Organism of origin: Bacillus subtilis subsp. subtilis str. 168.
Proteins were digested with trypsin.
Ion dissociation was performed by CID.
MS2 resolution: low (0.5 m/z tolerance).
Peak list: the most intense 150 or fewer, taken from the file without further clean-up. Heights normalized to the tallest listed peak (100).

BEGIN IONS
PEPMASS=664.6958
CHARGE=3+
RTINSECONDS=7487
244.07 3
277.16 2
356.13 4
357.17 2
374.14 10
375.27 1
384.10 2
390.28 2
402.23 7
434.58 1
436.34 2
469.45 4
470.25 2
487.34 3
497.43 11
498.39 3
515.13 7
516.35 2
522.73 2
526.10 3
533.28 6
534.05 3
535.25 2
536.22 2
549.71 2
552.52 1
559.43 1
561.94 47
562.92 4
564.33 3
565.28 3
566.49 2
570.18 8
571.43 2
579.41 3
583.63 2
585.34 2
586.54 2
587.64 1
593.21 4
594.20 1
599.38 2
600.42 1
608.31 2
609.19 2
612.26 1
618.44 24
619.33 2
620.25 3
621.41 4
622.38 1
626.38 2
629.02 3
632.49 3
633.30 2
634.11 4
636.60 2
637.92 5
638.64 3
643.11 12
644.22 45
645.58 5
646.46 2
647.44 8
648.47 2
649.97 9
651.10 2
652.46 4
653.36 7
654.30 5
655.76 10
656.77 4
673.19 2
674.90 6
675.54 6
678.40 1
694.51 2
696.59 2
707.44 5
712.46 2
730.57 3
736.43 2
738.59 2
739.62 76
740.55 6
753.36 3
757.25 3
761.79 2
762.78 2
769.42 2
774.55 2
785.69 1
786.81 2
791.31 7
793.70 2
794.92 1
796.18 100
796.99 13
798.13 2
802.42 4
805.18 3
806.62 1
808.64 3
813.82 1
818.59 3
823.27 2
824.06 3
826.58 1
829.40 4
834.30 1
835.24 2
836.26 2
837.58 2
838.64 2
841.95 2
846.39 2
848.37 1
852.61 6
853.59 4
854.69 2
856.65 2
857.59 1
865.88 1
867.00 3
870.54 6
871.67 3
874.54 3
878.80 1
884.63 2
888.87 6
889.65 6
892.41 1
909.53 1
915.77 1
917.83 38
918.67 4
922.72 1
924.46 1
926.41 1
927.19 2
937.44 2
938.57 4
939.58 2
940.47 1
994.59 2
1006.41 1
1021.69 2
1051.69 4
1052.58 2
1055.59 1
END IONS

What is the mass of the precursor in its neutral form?
1991.066 Da [(m/z − 1.00728) × 3].

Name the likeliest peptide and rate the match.
GTGWIEILGAGMVHPNVLK
Confidence: 99%

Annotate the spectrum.
570.18 is y5; 707.44 is y6; 937.44 is y8; 561.94 is y11++; 618.44 is y12++; 739.62 is y14++; 796.18 is y15++; 917.83 is y17++; 402.23 is b4; 515.13 is b5; 644.22 is b6; 757.25 is b7; 870.54 is b8; 643.11 is b13++; 374.14 is a4; 497.43 is y9++ or b5-H2O; 871.67 is b8 isotope

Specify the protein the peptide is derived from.
Phenylalanine--tRNA ligase alpha subunit (pheS, P17921), residues 278 to 296.

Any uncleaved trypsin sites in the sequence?
No site was missed.